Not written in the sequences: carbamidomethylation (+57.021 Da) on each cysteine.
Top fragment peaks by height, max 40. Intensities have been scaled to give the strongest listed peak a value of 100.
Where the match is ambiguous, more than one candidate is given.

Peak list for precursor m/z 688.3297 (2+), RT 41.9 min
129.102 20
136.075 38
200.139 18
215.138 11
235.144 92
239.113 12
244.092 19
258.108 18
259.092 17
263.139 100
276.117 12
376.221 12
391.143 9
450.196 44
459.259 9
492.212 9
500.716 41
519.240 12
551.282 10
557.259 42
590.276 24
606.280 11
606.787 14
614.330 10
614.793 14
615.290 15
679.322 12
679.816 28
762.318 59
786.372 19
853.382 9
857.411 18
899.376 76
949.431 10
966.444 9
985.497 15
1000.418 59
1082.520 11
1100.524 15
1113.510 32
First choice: YVITHGDAKDQE
P(correct): 0.99
Other contenders: none
Modified residues: none | Chemical formula: C59H90N16O22 | Calculated monoisotopic mass: 1374.6416 Da | Precursor error: +2.4 ppm | Share of listed intensity explained: 94% | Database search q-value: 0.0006 | Neutral mass: 1374.645 Da
Interpreted peaks:
263.139 → b2
235.144 → a2
899.376 → y8
1000.418 → y9
762.318 → y7
450.196 → y8^2
557.259 → y10^2
500.716 → y9^2
136.075 → immonium Y
1113.510 → y10
679.816 → precursor-NH3^2
590.276 → y5
244.092 → int DQ
786.372 → b7
258.108 → y2-H2O
200.139 → int AK
857.411 → b8
259.092 → y2-NH3
1100.524 → b10
615.290 → b11^2 13C
985.497 → b9
614.793 → b11^2
606.787 → y11^2
239.113 → int TH
679.322 → precursor-H2O^2
376.221 → b3
519.240 → y4
276.117 → y2
1082.520 → b10-H2O
215.138 → int IT
606.280 → b11-NH3^2
614.330 → b5
492.212 → y9-NH3^2
459.259 → b4-H2O
391.143 → y3

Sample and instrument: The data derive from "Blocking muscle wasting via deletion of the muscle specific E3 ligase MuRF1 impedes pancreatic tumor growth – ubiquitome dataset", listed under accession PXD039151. Taxonomy: Mus musculus. The sample: material: tibialis anterior muscle (pooled); extract: diGly (K-ε-GG) ubiquitin remnant peptide enrichment. Digestion: trypsin. These are HCD spectra acquired on Orbitrap Fusion Lumos.